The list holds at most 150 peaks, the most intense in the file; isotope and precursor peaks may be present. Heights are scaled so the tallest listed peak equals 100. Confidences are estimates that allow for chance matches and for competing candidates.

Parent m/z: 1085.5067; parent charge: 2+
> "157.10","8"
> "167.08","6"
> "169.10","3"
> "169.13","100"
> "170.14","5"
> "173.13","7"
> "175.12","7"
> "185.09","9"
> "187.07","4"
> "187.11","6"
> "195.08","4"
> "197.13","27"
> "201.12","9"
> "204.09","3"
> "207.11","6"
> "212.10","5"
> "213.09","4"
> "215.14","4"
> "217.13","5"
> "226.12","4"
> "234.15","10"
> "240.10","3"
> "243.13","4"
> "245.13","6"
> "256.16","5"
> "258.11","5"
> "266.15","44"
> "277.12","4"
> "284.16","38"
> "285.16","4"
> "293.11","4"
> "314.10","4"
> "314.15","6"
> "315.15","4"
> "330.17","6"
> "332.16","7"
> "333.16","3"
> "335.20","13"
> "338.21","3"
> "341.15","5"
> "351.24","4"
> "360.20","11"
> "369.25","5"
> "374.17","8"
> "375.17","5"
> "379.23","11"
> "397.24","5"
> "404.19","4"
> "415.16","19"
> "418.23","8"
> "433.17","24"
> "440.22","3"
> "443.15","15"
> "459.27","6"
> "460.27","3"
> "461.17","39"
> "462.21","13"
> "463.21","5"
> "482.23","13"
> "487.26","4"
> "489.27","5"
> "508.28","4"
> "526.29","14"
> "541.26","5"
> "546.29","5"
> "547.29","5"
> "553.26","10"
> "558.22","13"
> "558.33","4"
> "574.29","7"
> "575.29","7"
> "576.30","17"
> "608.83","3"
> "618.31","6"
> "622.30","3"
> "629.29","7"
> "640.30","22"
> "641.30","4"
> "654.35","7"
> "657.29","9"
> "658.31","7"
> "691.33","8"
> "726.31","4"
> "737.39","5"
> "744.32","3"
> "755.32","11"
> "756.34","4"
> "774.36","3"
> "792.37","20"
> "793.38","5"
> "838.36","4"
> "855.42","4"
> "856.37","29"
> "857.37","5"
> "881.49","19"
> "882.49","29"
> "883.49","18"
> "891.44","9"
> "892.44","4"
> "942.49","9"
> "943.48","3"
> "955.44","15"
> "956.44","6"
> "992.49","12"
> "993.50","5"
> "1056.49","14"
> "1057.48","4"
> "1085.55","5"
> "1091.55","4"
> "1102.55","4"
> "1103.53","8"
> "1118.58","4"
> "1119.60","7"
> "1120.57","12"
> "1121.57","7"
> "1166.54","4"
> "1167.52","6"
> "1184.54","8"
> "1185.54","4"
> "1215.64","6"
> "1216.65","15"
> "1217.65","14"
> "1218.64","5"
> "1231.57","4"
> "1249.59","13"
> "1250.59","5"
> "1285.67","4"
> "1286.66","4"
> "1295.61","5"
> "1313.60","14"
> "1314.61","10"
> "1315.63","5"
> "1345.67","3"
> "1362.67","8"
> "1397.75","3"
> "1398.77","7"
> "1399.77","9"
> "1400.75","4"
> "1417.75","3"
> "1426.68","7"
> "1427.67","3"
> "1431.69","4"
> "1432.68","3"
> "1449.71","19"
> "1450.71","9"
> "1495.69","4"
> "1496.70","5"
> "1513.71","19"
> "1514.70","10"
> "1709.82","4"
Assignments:
| m/z | ion |
|---|---|
| 234.15 | y2+ |
| 266.15 | int. PVS-H2O |
| 284.16 | int. PVS |
| 285.16 | int. PVS M+1 |
| 314.10 | b3+ |
| 330.17 | int. SLE |
| 332.16 | int. SFP |
| 333.16 | int. SFP M+1 |
| 335.20 | y3+ |
| 397.24 | int. PVSL |
| 418.23 | y4-CH4SO+ |
| 433.17 | a4+ |
| 443.15 | b4-H2O+ |
| 461.17 | b4+ |
| 482.23 | y4+ |
| 489.27 | y5-CH4SO+ |
| 526.29 | int. PVSLE |
| 553.26 | y5+ |
| 558.22 | b5+ |
| 576.30 | y6-CH4SO+ |
| 622.30 | y6-H2O+ |
| 629.29 | a6+ |
| 640.30 | y6+ |
| 641.30 | y6+ M+1 |
| 654.35 | int. PVSLEQ |
| 657.29 | b6+ |
| 691.33 | y7-CH4SO+ |
| 726.31 | b7-H2O+ |
| 744.32 | b7+ |
| 755.32 | y7+ |
| 792.37 | y8-CH4SO+ |
| 793.38 | y8-CH4SO+ M+1 |
| 838.36 | y8-H2O+ |
| 855.42 | y16++ |
| 856.37 | y8+ |
| 857.37 | y8+ M+1 |
| 891.44 | y9-CH4SO+ |
| 892.44 | y9-CH4SO+ M+1 |
| 955.44 | y9+ |
| 956.44 | y9+ M+1 |
| 992.49 | y10-CH4SO+ |
| 993.50 | y10-CH4SO+ M+1 |
| 1056.49 | y10+ |
| 1057.48 | y10+ M+1 |
| 1166.54 | y11-H2O+ |
| 1167.52 | y11-NH3+ |
| 1184.54 | y11+ |
| 1185.54 | y11+ M+1 |
| 1249.59 | y12-CH4SO+ |
| 1250.59 | y12-CH4SO+ M+1 |
| 1313.60 | y12+ |
| 1314.61 | y12+ M+1 |
| 1362.67 | y13-CH4SO+ |
| 1426.68 | y13+ |
| 1427.67 | y13+ M+1 |
| 1449.71 | y14-CH4SO+ |
| 1450.71 | y14-CH4SO+ M+1 |
| 1495.69 | y14-H2O+ |
| 1496.70 | y14-NH3+ |
| 1513.71 | y14+ |
| 1514.70 | y14+ M+1 |
| 1709.82 | y16+ |
Peptide matches:
- (pyro)-QDSFPVSLEQTVTDSAM(ox)TSK (firm)
Share of listed intensity explained: 50%
Bond coverage: 16 of 19
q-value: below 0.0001
Measured neutral mass: 2168.999 Da
Order not fixed by the main ion series: Q1-S3, S19-K20

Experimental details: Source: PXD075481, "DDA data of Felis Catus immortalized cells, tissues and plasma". Source organism: Felis catus. Conditions of this sample: material: brain tissue; health: healthy. The digestion used trypsin. Recorded with HCD fragmentation (instrument: Q Exactive HF).